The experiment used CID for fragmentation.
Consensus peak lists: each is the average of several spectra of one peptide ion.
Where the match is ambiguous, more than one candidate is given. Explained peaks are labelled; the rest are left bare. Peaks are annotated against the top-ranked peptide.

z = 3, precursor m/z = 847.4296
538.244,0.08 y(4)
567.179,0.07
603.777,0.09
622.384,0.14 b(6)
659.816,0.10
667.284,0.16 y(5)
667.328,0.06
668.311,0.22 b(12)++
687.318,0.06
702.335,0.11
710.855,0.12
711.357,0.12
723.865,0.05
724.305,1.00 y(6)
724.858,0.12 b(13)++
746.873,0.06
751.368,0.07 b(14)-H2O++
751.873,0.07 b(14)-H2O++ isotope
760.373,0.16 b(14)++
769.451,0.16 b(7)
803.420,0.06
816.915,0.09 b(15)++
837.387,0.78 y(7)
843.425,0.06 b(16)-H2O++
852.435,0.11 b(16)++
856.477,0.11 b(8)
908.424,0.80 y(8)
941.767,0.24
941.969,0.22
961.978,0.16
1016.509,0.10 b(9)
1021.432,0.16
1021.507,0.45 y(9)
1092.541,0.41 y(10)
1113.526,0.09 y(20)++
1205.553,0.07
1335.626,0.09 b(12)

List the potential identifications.
SVKPPIFSC[Carbamidomethyl]FGDIALAIGEN[Deamidated]FEK, 0.99

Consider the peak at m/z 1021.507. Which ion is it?
m/z 1021.507 is assigned as y(9), that is, the last 9 residues (LAIGENFEK), charge 1+.

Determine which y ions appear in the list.
y4, y5, y6, y7, y8, y9, y10 and y20.